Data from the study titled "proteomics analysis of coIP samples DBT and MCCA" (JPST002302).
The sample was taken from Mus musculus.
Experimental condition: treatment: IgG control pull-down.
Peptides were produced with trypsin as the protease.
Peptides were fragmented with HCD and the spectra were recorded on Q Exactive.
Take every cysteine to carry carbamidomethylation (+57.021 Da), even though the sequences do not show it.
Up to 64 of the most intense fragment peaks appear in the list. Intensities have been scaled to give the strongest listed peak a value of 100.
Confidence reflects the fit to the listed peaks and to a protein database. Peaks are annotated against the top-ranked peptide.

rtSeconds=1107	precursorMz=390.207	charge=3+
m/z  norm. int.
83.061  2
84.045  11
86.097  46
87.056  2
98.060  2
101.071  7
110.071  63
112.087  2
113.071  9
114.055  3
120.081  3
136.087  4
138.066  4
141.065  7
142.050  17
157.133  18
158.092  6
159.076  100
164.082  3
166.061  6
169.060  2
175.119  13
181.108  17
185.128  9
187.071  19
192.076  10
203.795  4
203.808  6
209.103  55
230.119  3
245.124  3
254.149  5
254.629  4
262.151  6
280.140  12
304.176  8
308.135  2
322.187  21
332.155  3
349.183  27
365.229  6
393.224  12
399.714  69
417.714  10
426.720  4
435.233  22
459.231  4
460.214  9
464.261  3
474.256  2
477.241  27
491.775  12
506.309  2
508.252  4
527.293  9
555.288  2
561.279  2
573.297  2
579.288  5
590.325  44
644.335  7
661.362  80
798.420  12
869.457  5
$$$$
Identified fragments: 84.045 imm(Q-NH3) | 86.097 imm(L/I) | 101.071 imm(Q) | 110.071 imm(H) | 112.087 imm(R-NH3) | 157.133 int AL-CO | 158.092 y1-NH3 | 159.076 a2 | 169.060 b2-H2O | 175.119 y1 | 181.108 int AH-CO | 185.128 int AL | 187.071 b2 | 209.103 int AH | 230.119 y4-H2O(2+) | 245.124 y2-NH3 | 254.629 b5(2+) | 262.151 y2 | 280.140 int AHA | 322.187 int LAH | 332.155 y3-NH3 | 349.183 y3 | 393.224 int ALAH | 399.714 y7(2+) | 426.720 y8-NH3(2+) | 435.233 y8(2+) | 459.231 y4-H2O | 460.214 y4-NH3 | 477.241 y4 | 491.775 y9(2+) | 508.252 b5 | 527.293 y10(2+) | 561.279 b6-H2O | 573.297 y5-NH3 | 579.288 b6 | 590.325 y5 | 644.335 y6-NH3 | 661.362 y6 | 798.420 y7 | 869.457 y8
Top candidate: [+27.9949]-SALAHALQSSR 55% / S[+27.9949]ALAHALQSSR 35%
These differ only in where the modification sits.
Protein match: Myosin-1 (Myh1, Q5SX40)
Observed mass: 1167.599 Da